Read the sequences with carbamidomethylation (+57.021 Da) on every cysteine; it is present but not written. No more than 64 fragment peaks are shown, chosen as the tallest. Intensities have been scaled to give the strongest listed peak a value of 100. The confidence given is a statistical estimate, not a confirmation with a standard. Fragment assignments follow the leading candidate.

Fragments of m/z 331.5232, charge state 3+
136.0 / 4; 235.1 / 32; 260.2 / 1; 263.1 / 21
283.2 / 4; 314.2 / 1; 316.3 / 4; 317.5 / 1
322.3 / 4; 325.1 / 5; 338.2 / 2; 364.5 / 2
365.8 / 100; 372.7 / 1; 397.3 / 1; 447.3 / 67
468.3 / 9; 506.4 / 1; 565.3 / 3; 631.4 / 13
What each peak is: 260.2 y2, 397.3 y3, 468.3 y4, 631.4 y5, 316.3 y5^2+, 365.8 y6^2+, 447.3 y7^2+, 235.1 a2 or y4^2+, 263.1 b2 or b4^2+, 136.0 imm Y
Possible identities:
* VYVYAHLK	0.99
Formula: C49H73N11O11
Theoretical neutral mass: 991.5491 Da
Mass error: -1.3 ppm
Intensity explained: 91%
Bonds covered: 6 of 7
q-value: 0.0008
Protein's organism: Staphylococcus aureus
Observed mass: 991.548 Da

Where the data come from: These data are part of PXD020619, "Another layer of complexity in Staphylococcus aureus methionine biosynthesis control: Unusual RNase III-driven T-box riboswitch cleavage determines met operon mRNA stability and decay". This sample is of Staphylococcus aureus subsp. aureus str. Newman origin. Sample conditions: strain: Newman; material: cells; medium: chemically defined medium without methionine; treatment: methionine addition after methionine deprivation; dose: 10 mM methionine. Digestion: trypsin. MS2 resolution: low (0.5 m/z tolerance).